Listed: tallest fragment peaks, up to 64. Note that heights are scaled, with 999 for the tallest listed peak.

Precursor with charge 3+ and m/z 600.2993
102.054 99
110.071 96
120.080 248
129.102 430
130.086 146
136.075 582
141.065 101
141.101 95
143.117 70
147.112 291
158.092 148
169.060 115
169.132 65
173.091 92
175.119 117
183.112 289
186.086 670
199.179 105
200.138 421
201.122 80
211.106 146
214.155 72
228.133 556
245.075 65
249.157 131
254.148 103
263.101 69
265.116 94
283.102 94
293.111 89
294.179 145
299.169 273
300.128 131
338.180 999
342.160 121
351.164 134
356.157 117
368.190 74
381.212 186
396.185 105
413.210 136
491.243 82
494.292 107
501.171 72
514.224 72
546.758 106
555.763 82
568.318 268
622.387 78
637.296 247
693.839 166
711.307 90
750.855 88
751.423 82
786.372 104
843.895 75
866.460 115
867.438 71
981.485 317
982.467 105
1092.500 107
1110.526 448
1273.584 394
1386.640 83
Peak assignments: 147.11 (y1 +K), 294.18 (y2 +F), 381.21 (y3 +S), 494.29 (y4 +L), 622.39 (y5 +K), 751.42 (y6 +E), 866.46 (y7 +D), 981.49 (y8 +D), 491.24 (y8(2+)), 1110.53 (y9 +E), 555.76 (y9(2+)), 1273.58 (y10 +Y), 637.30 (y10(2+)), 693.84 (y11(2+) +L), 750.86 (y12(2+) +N), 786.37 (y13(2+) +A), 228.13 (b2 +IN), 299.17 (b3 +A), 413.21 (b4 +N), 129.10 (y1-H2O), 130.09 (y1-NH3), 1092.50 (y9-H2O), 546.76 (y9-H2O(2+)), 211.11 (b2-NH3), 396.19 (b4-NH3), 200.14 (a2), 158.09 (internal NA-CO), 183.11 (internal LS-H2O), 186.09 (internal NA), 201.12 (internal LS), 245.08 (internal ED), 265.12 (internal YE-CO), 293.11 (internal YE), 300.13 (internal NAN), 102.05 (E immonium), 120.08 (F immonium), 136.08 (Y immonium)
Match: INANLYEDDEKLSFK
Chance of being right: 0.99
Not ruled out: none found
Modified residues: none; Precursor error: -1.3 ppm; Intensity explained: 69%; Backbone bonds with an ion: 13 of 14; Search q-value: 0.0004; From protein: Lysosome membrane protein 2-B (lmpB, Q9BKJ9); Order taken from the database: I1-N2

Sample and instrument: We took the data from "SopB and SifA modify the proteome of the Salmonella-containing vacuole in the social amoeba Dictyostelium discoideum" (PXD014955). Species in the dataset: Dictyostelium discoideum and Salmonella enterica subsp. enterica serovar Typhimurium str. 14028S. The study asks how the Salmonella Typhimurium effectors SopB and SifA remodel the Salmonella-containing vacuole in the amoeba Dictyostelium discoideum. Fractions enriched in the vacuoles were isolated from amoebae infected with wild-type, sopB or sifA bacteria and analysed by gel-fractionated shotgun proteomics. Sample conditions: fraction: gel slice 3. The digesting enzyme was trypsin. Fragment spectra were generated by HCD and measured on Q Exactive.